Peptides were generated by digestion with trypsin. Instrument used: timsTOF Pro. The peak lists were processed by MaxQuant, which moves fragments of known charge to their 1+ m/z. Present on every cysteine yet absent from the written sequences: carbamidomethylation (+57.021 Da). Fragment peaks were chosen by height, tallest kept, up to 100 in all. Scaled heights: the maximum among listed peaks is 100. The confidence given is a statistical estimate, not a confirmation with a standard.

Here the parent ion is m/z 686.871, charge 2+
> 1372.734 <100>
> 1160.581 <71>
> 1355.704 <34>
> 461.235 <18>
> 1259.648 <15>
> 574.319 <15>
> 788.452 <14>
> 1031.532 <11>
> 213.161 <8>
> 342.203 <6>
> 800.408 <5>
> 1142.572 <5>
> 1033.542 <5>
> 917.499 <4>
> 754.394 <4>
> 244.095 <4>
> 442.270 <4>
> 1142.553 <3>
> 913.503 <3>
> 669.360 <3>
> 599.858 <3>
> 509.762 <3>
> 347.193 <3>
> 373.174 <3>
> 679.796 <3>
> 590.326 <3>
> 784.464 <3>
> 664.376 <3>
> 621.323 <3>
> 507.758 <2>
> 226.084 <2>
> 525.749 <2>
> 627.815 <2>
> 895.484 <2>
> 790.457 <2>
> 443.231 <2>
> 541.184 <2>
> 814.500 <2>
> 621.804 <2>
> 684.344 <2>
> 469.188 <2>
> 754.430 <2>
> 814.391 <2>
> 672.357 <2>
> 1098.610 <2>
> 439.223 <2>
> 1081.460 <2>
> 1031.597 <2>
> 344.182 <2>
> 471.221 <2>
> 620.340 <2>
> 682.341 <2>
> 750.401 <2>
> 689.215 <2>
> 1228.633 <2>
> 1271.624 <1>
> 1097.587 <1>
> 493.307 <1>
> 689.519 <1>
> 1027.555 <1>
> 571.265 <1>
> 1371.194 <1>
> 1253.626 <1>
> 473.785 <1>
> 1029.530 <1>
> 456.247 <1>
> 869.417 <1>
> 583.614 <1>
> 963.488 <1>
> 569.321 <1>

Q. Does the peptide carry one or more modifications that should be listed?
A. Yes. Modification list: hydroxyisobutyrylation on K6.

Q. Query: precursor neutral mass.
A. By the relation M = (m/z − 1.00728) × 2, M is 1371.727 Da.

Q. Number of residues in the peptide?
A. 11 residues long.

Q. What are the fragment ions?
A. 347.193 (y_3), 461.235 (y_4), 574.319 (y_5), 788.452 (y_6), 917.499 (y_7), 1031.532 (y_8), 1160.581 (y_9), 1259.648 (y_10), 213.161 (b_2), 342.203 (b_3), 456.247 (b_4), 1097.587 (b_9), 443.231 (y_4-H2O), 507.758 (y_8-NH3^2), 1142.572 (y_9-H2O), 621.323 (y_10-H2O^2), 439.223 (b_4-NH3), 895.484 (b_7-NH3), 1372.734 (parent), 226.084 (int. EN-H2O), 244.095 (int. EN), 344.182 (int. EK(hib)), 442.270 (int. K(hib)IN)

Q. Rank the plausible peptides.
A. IVENEK(hib)INAEK
Confidence in the match: good, 90%

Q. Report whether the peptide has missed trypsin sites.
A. No missed sites.

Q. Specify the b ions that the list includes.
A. b2, b3, b4 and b9.